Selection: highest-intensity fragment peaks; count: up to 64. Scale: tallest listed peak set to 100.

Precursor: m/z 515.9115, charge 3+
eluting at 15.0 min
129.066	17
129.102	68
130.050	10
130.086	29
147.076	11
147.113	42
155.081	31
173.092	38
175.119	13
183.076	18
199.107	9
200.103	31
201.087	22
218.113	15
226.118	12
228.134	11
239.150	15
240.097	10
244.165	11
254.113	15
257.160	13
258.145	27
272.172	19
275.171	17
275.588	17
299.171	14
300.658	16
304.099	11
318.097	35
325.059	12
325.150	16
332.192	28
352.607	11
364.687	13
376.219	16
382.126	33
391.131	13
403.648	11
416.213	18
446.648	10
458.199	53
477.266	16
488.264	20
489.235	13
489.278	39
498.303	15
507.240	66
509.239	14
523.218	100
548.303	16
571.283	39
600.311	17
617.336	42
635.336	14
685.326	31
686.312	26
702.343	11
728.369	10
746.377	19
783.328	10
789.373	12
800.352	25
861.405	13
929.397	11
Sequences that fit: {"DRGELNN[Deamidated]EQGERK": "very likely, 95%"}
Formula: C60H100N22O26
Precursor mass error: -3.4 ppm
Explained intensity: 34%
Bonds covered: 7 of 12
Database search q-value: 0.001
Source protein: Sodium/potassium-transporting ATPase subunit beta (ATP1B1, G3MWR4)
Position in protein: 135-147
Organism: Bos taurus
Neutral mass: 1544.713 Da
Peak identities:
y1-H2O	129.102
b4	458.199
y5	617.336
y1	147.113
b5	571.283
y4	489.278
b6	685.326
y1-NH3	130.086
b7	800.352
y6	746.377
y5-NH3	600.311
y5-NH3 2+	300.658
y7	861.405
y6-H2O 2+	364.687
b8	929.397
b7-NH3	783.328
y6-H2O	728.369

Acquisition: Source organism: Bos taurus. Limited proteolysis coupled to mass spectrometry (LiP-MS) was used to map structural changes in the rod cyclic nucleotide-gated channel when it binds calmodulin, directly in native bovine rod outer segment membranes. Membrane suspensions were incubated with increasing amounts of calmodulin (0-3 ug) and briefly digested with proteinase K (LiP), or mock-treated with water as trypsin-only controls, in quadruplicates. Conditions of this sample: material: rod outer segment membranes. For digestion, trypsin was used. Fragment spectra were generated by HCD and measured on Orbitrap Exploris 480.